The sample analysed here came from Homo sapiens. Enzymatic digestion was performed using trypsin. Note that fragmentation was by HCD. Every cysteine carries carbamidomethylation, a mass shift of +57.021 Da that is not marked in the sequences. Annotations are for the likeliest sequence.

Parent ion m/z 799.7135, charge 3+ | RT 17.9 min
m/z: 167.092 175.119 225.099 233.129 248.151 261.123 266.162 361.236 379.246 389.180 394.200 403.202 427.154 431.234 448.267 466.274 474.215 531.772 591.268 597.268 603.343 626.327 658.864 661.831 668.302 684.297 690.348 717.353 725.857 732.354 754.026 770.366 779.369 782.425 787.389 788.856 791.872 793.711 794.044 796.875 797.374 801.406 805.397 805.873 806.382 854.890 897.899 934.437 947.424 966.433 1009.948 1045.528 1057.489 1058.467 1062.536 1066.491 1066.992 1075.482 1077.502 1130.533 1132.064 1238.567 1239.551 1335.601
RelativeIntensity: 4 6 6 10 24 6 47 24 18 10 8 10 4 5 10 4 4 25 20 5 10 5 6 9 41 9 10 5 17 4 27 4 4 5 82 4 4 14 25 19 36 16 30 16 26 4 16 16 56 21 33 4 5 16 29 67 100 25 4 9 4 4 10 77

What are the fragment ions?
- y1, 175.119
- y3, 431.234
- y4, 591.268
- y6, 787.389
- y6^2, 394.200
- y7, 947.424
- y7^2, 474.215
- y8, 1075.482
- y10, 1335.601
- y10^2, 668.302
- y11^2, 732.354
- y12^2, 796.875
- y14^2, 897.899
- y15^2, 966.433
- y16^2, 1009.948
- y17^2, 1066.491
- y18^2, 1130.533
- y18^3, 754.026
- b2, 266.162
- b3, 379.246
- b4, 466.274
- b5, 603.343
- b7, 805.397
- b7^2, 403.202
- b8, 934.437
- b9, 1062.536
- b9^2, 531.772
- b11^2, 661.831
- b12^2, 725.857
- b13^2, 805.873
- y6-NH3, 770.366
- y8-NH3, 1058.467
- y17-H2O^2, 1057.489
- b2-H2O, 248.151
- b3-H2O, 361.236
- b4-H2O, 448.267
- b12-NH3^2, 717.353
- parent-H2O^3, 793.711
- parent-NH3^3, 794.044
- SH internal, 225.099
- PY-CO internal, 233.129
- PY internal, 261.123
- PYQ internal, 389.180
- y12^2 isotope, 797.374
- y17^2 isotope, 1066.992

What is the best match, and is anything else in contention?
HKLSHSDEKPYQCPVCQQR
P(correct): 0.99